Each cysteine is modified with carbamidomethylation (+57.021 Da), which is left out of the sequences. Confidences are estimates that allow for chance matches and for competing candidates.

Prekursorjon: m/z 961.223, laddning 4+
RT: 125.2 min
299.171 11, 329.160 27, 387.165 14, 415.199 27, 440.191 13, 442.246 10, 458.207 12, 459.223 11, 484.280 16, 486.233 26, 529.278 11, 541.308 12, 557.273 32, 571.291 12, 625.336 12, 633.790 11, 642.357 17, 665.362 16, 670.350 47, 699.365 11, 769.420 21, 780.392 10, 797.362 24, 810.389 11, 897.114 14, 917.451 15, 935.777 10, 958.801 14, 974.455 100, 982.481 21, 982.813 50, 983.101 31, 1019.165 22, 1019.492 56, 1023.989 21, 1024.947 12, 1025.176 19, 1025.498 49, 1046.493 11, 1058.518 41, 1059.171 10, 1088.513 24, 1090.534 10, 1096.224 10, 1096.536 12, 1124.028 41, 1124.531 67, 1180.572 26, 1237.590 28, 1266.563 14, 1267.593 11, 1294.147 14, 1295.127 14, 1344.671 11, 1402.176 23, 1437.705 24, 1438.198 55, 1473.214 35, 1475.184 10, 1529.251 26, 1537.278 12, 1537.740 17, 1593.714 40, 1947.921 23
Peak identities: 665.362 is y5, 780.392 is y6 +D, 917.451 is y7 +H, 459.223 is y7++, 1046.493 is y8 +E, 1266.563 is y10 +GY, 633.790 is y10++, 1593.714 is y13 +PTE, 797.362 is y13++, 1947.921 is y16 +PKE, 974.455 is y16++, 1023.989 is y17++ +V, 1088.513 is y18++ +E, 1124.028 is y19++ +A, 1180.572 is y20++ +L, 1237.590 is y21++ +N, 1294.147 is y22++ +L, 1344.671 is y23++ +T, 1402.176 is y24++ +D, 1437.705 is y25++ +A, 958.801 is y25+++, 1473.214 is y26++ +A, 982.481 is y26+++, 1025.176 is y27+++ +Q, 415.199 is b3 +VEW, 486.233 is b4 +A, 557.273 is b5 +A, 670.350 is b6 +L, 769.420 is b7 +V, 529.278 is a5, 299.171 is int(VQA), 329.160 is int(WAA), 387.165 is int(EWA), 442.246 is int(WAAL), 458.207 is int(EWAA), 982.813 is y26+++ 13C, 1124.531 is y19++ 13C, 1438.198 is y25++ 13C
Leading candidate: VEWAALVQAADTLNLAEVPKEPTEGYEHDETFLR
Probability correct: 0.99
Modified residues: none
Chemical formula: C172H261N43O57
Theoretical neutral mass: 3840.8846 Da
Share of listed intensity explained: 68%
Cleavages seen: 22 of 33
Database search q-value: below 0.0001
Measured neutral mass: 3840.863 Da

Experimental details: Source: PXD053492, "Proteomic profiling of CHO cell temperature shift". Sample from Cricetulus griseus. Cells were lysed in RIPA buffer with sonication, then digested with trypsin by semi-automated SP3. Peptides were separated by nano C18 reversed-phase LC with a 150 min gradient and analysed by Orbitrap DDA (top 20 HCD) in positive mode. Conditions of this sample: strain: CHO-K1 (monoclonal antibody producing); material: cells; medium: SFM-II; treatment: temperature shift to 31 °C. The protein sample was treated with trypsin for digestion. Acquired on Orbitrap Eclipse with HCD.